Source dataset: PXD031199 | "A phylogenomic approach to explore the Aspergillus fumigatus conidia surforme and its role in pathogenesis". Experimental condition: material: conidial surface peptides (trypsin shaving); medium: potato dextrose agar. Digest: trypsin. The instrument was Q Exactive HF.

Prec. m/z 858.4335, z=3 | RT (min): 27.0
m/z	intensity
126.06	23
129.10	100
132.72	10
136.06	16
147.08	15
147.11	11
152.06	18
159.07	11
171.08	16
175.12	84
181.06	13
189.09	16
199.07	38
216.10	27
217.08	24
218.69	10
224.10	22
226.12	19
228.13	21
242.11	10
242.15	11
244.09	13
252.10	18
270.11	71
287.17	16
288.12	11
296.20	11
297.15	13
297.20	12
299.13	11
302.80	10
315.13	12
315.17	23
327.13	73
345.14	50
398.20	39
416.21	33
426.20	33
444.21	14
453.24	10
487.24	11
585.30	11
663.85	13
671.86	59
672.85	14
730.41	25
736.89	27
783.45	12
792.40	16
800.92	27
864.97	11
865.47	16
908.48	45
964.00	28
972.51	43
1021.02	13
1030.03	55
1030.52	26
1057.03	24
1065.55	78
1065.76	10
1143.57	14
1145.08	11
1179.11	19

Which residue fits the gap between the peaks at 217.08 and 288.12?
The two peaks differ by 71.04; this matches alanine (A), residue mass 71.04.

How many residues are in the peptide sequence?
Peptide length = 24 residues.

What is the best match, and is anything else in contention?
* ESAGVADQSKQGAVTEREGLKQER, probability 99%

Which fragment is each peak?
159.07 int SA
175.12 y1+
189.09 a2+
199.07 b2-H2O+
216.10 int QS
217.08 b2+
228.13 int AGV
244.09 int DQ
270.11 b3-H2O+
288.12 b3+
315.13 int ADQ
315.17 int SAGV
327.13 b4-H2O+
345.14 b4+
416.21 a5+
426.20 b5-H2O+
444.21 b5+
487.24 b10++
663.85 y11-H2O++
672.85 y11++
730.41 y6+
736.89 y13++
792.40 y14-NH3++
800.92 y14++
864.97 y15++
865.47 y15++ iso1
908.48 y16++
964.00 y17-NH3++
972.51 y17++
1021.02 y18-H2O++
1030.03 y18++
1057.03 y19-NH3++
1065.55 y19++
1143.57 y21++
1179.11 y22++

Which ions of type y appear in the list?
y1, y6, y11, y13, y14, y15, y16, y17, y18, y19, y21 and y22.

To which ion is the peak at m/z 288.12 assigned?
The peak at m/z 288.12 is the ion b3+, which here means the first 3 residues (ESA), charge 1+.

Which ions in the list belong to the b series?
b2, b3, b4, b5 and b10.